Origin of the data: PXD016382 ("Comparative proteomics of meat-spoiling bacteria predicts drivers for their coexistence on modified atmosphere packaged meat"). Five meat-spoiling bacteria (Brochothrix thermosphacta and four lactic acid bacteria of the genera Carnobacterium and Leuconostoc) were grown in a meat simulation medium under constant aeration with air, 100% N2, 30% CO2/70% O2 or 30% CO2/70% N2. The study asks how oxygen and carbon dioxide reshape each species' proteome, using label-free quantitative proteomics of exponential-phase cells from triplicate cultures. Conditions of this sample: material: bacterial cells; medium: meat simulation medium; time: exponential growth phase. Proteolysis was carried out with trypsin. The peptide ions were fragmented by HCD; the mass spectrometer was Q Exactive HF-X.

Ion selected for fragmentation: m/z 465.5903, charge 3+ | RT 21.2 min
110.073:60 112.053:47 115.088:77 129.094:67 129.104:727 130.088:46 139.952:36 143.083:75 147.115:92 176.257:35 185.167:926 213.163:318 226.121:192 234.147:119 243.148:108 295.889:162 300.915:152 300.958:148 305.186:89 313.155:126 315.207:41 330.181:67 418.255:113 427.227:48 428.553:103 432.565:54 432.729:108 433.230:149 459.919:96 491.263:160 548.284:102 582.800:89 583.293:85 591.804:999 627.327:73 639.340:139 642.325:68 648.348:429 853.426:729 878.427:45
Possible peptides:
  VLSNKPEQGHASK (99%)
Molecular formula: C59H99N19O20; Error: +12.7 ppm; Cleavages seen: 9 of 12; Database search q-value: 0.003; Precursor neutral mass: 1393.749 Da; Termini: one end was not made by the enzyme; Order taken from the database: P6-E7, Q8-H10
Explained peaks: 110.073 imm. H, 129.104 y1-18, 130.088 y1-17, 147.115 y1, 185.167 a2, 213.163 b2, 234.147 y2, 243.148 int(NK), 305.186 y3, 330.181 int(SNK), 432.565 y12^3, 459.919 precursor-17^3, 491.263 y9^2, 548.284 y10^2, 582.800 y11-18^2, 583.293 y11-17^2, 591.804 y11^2, 627.327 y6, 639.340 y12-18^2, 648.348 y12^2, 853.426 y8